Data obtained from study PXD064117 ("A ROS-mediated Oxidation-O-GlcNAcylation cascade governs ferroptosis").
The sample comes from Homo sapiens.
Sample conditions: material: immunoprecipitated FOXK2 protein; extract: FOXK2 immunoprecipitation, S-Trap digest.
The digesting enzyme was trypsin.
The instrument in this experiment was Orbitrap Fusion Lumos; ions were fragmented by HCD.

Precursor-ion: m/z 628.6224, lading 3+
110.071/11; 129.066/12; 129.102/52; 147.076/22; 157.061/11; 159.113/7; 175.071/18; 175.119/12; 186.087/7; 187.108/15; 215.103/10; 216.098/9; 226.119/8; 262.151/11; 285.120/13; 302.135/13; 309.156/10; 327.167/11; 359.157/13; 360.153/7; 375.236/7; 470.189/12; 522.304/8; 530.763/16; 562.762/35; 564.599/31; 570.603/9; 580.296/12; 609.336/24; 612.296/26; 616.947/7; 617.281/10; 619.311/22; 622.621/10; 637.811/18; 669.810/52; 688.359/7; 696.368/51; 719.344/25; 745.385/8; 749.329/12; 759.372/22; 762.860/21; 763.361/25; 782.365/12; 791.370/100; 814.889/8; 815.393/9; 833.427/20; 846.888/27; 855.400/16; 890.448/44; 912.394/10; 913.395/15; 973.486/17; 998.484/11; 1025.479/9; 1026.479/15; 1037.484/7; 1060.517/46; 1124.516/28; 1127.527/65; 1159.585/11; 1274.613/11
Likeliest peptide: SSQGSVDVSM[Oxidation]GHSSFISR
P(correct): 99%
Monoisotopic mass: 1882.8479 Da
Bonds covered: 16 of 17
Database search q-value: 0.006
Organism: Homo sapiens
Observed mass: 1882.845 Da
Specificity: one end was not made by the enzyme
Residues whose order the peaks leave open: none
Interpreted peaks:
mz,ion
110.071,H immonium
147.076,a2
157.061,b2-H2O
159.113,int SV-CO
175.071,b2
175.119,y1
186.087,int QG
187.108,int SV
215.103,int VD
216.098,int SQ
262.151,y2
285.120,b3-H2O
302.135,int SVD
359.157,int GSVD
360.153,b4
375.236,y3
522.304,y4
530.763,y10-CH4SO^2
562.762,y10^2
570.603,y16^3
580.296,y11-CH4SO^2
609.336,y5
612.296,y11^2
622.621,prec-H2O^3
637.811,y12-CH4SO^2
669.810,y12^2
696.368,y6
719.344,y13^2
759.372,y15-CH4SO^2
762.860,y14^2
763.361,y14^2 iso1
782.365,y15-H2O^2
791.370,y15^2
833.427,y7
846.888,y16-NH3^2
855.400,y16^2
890.448,y8
973.486,y9-CH4SO
1037.484,y9
1060.517,y10-CH4SO
1124.516,y10
1159.585,y11-CH4SO
1274.613,y12-CH4SO